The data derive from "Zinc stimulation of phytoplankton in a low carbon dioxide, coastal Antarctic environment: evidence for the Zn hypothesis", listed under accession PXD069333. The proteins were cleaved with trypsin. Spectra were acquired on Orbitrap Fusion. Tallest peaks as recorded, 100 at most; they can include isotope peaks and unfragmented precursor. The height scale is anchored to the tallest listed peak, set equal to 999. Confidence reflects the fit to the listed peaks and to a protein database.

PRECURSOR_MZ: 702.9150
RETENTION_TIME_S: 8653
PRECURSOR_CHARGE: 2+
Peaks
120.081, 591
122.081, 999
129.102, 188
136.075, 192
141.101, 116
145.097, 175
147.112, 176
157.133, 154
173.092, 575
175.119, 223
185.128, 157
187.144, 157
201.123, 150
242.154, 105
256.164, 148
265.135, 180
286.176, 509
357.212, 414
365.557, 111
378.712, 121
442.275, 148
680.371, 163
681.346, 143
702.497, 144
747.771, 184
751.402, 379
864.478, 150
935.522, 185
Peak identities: 147.112 = y1 | 680.371 = y6 | 751.402 = y7 | 935.522 = y9 | 173.092 = b2 | 286.176 = b3 | 357.212 = b4 | 129.102 = y1-H2O | 145.097 = a2 | 157.133 = AL-CO internal | 185.128 = AL internal | 256.164 = ALA internal
Proposed sequence: TALALALAHELGPK (99%)
Modifications: none
Chemical formula: C64H109N17O18
Mass error: +1.3 ppm
Matched intensity: 46%
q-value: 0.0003
Precursor neutral mass: 1403.815 Da
Stretches of unproven order: T1-A2, A6-L7, H9-P13